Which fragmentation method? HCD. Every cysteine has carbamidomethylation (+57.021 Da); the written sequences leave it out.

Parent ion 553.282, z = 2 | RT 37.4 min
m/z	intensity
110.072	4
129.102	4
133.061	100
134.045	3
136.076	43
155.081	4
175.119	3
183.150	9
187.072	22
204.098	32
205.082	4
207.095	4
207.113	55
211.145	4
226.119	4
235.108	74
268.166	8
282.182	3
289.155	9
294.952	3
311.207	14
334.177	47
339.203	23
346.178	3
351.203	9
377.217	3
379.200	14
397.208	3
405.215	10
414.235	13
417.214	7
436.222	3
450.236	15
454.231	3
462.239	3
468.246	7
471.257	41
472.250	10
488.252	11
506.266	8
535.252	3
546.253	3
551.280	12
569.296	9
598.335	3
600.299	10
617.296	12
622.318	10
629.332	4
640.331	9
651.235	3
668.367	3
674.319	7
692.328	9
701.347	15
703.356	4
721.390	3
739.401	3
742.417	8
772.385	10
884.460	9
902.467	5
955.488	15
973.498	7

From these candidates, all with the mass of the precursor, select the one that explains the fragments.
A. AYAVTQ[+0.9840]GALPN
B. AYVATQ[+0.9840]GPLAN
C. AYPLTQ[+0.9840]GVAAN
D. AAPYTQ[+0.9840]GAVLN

Candidate B, AYVATQ[+0.9840]GPLAN. Compare the matched b and y ions: 10 for A, 14 for B, 5 for C and 3 for D.

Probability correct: 99%
Assigned peaks: 133.061: y1, 235.108: b2, 207.113: a2, 334.177: b3, 136.076: imm Y, 471.257: y5, 204.098: y2, 339.203: int(GPLA), 187.072: y2-NH3, 955.488: b10-H2O, 701.347: y7, 414.235: y4, 617.296: b6-H2O, 488.252: b5-H2O, 772.385: y8, 600.299: y6, 405.215: b4, 884.460: b9-H2O, 183.150: int(PL-CO), 692.328: b7, 268.166: int(GPL), 506.266: b5, 674.319: b7-H2O, 973.498: b10, 902.467: b9, 155.081: int(GP), 211.145: int(PL), 282.182: int(PLA), 397.208: y4-NH3, 377.217: a4, 454.231: y5-NH3